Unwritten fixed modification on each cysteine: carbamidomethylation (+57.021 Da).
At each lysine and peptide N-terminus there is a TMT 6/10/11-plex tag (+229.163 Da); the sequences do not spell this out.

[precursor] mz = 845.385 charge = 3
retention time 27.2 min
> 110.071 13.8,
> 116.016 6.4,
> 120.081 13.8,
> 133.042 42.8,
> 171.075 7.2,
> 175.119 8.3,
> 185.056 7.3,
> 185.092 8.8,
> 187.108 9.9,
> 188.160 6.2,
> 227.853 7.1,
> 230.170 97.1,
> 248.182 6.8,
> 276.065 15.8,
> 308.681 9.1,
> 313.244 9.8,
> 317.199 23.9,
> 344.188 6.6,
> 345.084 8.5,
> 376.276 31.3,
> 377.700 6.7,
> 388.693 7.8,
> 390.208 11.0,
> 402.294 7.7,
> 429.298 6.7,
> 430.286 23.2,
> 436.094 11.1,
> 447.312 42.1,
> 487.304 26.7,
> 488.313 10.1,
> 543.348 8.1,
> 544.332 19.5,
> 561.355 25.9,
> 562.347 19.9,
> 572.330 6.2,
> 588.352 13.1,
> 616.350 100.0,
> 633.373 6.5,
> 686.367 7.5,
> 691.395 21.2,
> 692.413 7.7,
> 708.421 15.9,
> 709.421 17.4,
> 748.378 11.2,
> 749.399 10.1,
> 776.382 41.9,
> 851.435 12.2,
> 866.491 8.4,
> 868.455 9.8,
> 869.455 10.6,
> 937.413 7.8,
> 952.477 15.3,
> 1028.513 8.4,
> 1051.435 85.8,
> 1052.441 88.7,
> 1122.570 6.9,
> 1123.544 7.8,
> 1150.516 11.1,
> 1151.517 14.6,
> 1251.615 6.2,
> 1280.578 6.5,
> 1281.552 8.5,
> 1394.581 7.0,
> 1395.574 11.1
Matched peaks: none made
Peptide candidates: no peptide assigned

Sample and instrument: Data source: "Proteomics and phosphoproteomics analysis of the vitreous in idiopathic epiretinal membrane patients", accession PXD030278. The sample material stems from Homo sapiens. Vitreous lysed with protease and phosphatase inhibitors, acetone-precipitated, trypsin-digested, TMT-labelled, high-pH RP fractionated into 9 fractions, IMAC phosphopeptide enrichment; nanoLC-MS/MS on Orbitrap Exploris 480 with FAIMS, DDA HCD. Sample conditions: material: vitreous humor. The digestion used trypsin. Spectra were recorded on Orbitrap Exploris 480 using HCD fragmentation.